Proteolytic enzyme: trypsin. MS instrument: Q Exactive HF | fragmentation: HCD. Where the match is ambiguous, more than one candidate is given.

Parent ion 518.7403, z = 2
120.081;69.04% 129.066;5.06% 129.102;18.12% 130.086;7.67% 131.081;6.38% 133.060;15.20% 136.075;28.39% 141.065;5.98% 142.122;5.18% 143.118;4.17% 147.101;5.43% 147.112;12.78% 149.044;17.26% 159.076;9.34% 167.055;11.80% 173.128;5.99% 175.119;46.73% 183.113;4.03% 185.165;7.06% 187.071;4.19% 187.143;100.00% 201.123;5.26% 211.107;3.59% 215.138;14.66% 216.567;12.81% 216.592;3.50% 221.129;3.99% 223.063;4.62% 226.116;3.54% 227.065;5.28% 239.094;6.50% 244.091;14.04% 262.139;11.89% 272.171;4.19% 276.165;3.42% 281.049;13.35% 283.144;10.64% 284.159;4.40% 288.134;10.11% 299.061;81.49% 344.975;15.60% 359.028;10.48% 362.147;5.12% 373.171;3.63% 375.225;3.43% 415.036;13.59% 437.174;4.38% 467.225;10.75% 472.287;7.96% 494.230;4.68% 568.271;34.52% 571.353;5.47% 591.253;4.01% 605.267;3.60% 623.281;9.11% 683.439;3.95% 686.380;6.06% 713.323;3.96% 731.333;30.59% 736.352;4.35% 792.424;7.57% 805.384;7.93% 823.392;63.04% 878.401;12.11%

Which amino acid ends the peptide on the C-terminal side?
It is arginine (R).

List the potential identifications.
GTFYTYER (prob. 0.99)

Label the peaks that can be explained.
  175.12 y(1)
  467.23 y(3)
  568.27 y(4)
  731.33 y(5)
  878.40 y(6)
  159.08 b(2)
  713.32 y(5)-H2O
  141.07 b(2)-H2O
  288.13 b(3)-H2O
  131.08 a(2)
  120.08 imm(F)
  136.08 imm(Y)